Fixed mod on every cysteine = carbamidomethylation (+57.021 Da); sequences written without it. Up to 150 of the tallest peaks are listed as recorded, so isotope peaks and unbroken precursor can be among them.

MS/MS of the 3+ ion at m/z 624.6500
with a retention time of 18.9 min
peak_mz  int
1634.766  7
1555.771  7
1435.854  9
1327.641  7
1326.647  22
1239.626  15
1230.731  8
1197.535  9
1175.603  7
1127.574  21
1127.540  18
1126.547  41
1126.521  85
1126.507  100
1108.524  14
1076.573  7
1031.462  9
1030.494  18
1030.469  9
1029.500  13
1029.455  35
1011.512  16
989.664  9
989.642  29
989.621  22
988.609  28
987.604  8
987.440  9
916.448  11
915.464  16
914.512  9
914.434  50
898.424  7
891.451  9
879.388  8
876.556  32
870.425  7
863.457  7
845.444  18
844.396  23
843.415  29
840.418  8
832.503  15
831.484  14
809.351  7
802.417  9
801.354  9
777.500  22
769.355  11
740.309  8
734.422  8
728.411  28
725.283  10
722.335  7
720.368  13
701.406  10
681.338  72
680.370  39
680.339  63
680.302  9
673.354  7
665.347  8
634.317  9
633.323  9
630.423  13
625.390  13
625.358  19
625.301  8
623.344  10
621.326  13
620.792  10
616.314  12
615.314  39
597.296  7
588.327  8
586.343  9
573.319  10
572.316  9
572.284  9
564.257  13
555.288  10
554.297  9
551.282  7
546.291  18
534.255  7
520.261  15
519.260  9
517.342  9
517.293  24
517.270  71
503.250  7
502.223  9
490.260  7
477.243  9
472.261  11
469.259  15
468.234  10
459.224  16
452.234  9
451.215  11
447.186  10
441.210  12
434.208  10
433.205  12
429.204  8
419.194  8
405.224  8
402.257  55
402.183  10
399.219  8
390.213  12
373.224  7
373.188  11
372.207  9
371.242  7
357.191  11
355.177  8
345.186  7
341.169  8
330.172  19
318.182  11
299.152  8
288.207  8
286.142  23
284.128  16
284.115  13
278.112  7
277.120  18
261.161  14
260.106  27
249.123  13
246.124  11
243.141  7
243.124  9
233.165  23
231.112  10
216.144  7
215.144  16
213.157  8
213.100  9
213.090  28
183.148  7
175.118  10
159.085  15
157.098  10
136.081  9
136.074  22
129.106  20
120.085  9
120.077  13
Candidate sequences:
1. GVEFLSIPDAYYDNLR [99%]
Modified residues: none | Formula: C86H126N20O27 | Mass error: +9.6 ppm | Matched intensity: 26% | Cleavages seen: 13 of 15 | Measured neutral mass: 1870.928 Da
Fragment assignments: y9 = 1126.52 | y4 = 517.27 | y5 = 680.34 | y7 = 914.43 | b6-H2O = 615.31 | y8 = 1029.46 | y6 = 843.42 | b7-H2O = 728.41 | b3 = 286.14 | immonium Y = 136.07 | y11 = 1326.65 | b5 = 546.29 | b10-H2O = 1011.51 | y9-H2O = 1108.52 | y12^2 = 720.37 | b4 = 433.21 | b6-H2O 13C = 616.31 | b2 = 157.10 | y1 = 175.12 | internal PDAY = 447.19 | internal PDAYYD = 725.28 | b6 = 633.32 | y2 = 288.21 | y11 13C = 1327.64

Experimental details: Sample organism: Strongyloides stercoralis. The enzyme used for digestion was trypsin. Measured on TripleTOF 5600.